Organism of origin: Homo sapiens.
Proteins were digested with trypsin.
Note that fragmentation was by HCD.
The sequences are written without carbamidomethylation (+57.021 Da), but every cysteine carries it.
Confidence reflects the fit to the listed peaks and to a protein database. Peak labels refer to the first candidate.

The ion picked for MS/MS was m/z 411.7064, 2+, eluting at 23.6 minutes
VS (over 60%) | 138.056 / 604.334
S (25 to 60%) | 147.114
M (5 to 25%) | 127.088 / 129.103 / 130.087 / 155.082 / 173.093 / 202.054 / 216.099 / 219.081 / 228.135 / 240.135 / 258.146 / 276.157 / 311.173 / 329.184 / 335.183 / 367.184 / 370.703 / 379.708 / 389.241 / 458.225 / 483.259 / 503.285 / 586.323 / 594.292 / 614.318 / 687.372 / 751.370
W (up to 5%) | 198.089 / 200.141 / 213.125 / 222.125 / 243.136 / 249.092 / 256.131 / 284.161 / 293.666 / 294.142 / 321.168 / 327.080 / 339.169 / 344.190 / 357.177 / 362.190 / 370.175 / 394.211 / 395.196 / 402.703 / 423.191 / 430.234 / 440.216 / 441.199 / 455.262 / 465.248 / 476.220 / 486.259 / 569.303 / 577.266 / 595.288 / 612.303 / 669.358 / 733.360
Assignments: y1 +K = 147.114, y2 +E = 276.157, y3 +L = 389.241, y4 +N = 503.285, y5 +T = 604.334, y6 +M[+15.9949] = 751.370, b2 +AM[+15.9949] = 219.081, y1-H2O = 129.103, y1-NH3 = 130.087, y2-H2O = 258.146, y4-NH3 = 486.259, y5-H2O = 586.323, y5-H2O^2 = 293.666, y6-CH4SO = 687.372, y6-H2O = 733.360, y6-H2O^2 = 367.184, b2-CH4SO = 155.082, b3-CH4SO = 256.131, b4-CH4SO = 370.175, b5-CH4SO = 483.259, b6-CH4SO = 612.303, prec-CH4SO^2 = 379.708, prec-H2O^2 = 402.703, int. TNL-H2O = 311.173, int. TNL = 329.184, int. NLE-H2O = 339.169, int. NLE = 357.177, int. TNLE = 458.225, int. M[+15.9949]TNL = 476.220
Possible peptides:
- AM[+15.9949]TNLEK (0.99)
Modifications: oxidation on M2
Elemental formula: C33H59N9O13S
Error: +3.6 ppm
Matched intensity: 56%
Organism: Homo sapiens
Order not fixed by the main ion series: none